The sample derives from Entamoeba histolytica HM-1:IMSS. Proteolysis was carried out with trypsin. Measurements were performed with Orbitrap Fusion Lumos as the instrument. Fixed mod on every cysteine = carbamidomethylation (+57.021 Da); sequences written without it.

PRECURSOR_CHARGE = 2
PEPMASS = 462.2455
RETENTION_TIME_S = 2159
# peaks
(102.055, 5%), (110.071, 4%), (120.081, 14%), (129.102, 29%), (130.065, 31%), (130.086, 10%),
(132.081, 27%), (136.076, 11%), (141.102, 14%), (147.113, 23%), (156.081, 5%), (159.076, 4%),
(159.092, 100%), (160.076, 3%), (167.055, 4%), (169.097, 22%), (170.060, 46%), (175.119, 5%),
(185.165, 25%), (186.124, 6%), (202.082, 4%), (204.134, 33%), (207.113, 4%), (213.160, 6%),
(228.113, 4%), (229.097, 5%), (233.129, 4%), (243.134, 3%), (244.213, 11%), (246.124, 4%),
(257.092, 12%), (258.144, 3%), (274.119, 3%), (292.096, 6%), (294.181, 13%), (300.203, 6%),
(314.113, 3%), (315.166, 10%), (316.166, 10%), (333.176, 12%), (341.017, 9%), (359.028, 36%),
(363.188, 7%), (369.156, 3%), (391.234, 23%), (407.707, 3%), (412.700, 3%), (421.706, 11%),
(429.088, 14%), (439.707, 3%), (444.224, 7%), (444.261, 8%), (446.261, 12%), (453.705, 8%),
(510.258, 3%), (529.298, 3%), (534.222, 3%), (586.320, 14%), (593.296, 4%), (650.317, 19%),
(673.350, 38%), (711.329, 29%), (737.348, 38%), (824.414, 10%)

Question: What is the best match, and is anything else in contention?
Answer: VLSNFSEK
Probability correct: 0.98

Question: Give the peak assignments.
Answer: 102.055 E immonium, 120.081 F immonium, 129.102 y1-18, 130.086 y1-17, 147.113 y1, 185.165 a2, 213.160 b2, 258.144 y2-18, 363.188 y3, 510.258 y4, 711.329 y6, 824.414 y7
Another precursor seems to contribute: WSGM[Oxidation]LEGK/2 at m/z 462.22, with 204.134 y2, 274.119 b2, 333.176 y3, 446.261 y4, 593.296 y5, 650.317 y6, 737.348 y7